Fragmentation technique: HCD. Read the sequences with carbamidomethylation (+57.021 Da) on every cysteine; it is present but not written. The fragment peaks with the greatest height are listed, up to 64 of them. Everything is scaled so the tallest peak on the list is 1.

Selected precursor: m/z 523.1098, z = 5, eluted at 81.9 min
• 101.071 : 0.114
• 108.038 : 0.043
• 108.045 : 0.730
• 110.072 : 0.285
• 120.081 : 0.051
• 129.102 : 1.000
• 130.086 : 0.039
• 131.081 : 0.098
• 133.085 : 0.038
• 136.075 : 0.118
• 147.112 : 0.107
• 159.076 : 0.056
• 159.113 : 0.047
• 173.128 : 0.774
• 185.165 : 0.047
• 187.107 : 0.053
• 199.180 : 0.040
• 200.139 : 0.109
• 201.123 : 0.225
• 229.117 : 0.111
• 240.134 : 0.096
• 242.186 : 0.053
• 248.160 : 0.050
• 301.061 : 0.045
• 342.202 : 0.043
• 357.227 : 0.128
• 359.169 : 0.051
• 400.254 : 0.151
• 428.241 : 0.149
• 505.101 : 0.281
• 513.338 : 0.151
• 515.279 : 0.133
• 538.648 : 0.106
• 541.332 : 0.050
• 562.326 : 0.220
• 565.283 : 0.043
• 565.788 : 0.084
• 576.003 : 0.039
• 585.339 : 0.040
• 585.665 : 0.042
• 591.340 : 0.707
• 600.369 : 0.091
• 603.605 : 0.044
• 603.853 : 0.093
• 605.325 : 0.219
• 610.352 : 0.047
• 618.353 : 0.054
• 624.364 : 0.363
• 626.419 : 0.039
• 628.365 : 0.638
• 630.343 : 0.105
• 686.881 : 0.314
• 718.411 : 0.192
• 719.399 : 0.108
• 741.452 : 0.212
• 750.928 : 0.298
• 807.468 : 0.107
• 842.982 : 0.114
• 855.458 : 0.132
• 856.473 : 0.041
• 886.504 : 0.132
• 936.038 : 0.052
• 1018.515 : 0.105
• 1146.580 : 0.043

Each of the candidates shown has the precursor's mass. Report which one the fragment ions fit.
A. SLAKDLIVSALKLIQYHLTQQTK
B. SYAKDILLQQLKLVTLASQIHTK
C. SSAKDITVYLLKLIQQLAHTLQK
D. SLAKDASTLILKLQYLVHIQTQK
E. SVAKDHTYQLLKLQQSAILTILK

Which one? A, SLAKDLIVSALKLIQYHLTQQTK. Match counts for b and y ions: 24 for A, 2 for B, 1 for C, 4 for D and 2 for E.

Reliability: 99%
Matched peaks: 101.071 [immonium Q], 110.072 [immonium H], 129.102 [y1-H2O], 130.086 [y1-NH3], 131.081 [SA-CO internal], 136.075 [immonium Y], 147.112 [y1], 159.076 [SA internal], 159.113 [VS-CO internal], 173.128 [a2], 187.107 [VS internal], 200.139 [AK internal], 201.123 [b2], 229.117 [DL internal], 242.186 [LK internal], 248.160 [y2], 342.202 [DLI internal], 400.254 [b4], 428.241 [y7^2], 515.279 [b5], 538.648 [y13^3], 562.326 [y14^3], 565.283 [y9-NH3^2], 591.340 [y15^3], 600.369 [a6], 605.325 [y5], 610.352 [b6-H2O], 624.364 [y16^3], 628.365 [b6], 630.343 [y10^2], 686.881 [y11^2], 718.411 [y6], 741.452 [b7], 750.928 [y12^2], 807.468 [y13^2], 842.982 [y14^2], 855.458 [y7], 886.504 [y15^2], 936.038 [y16^2], 1018.515 [y8], 1146.580 [y9]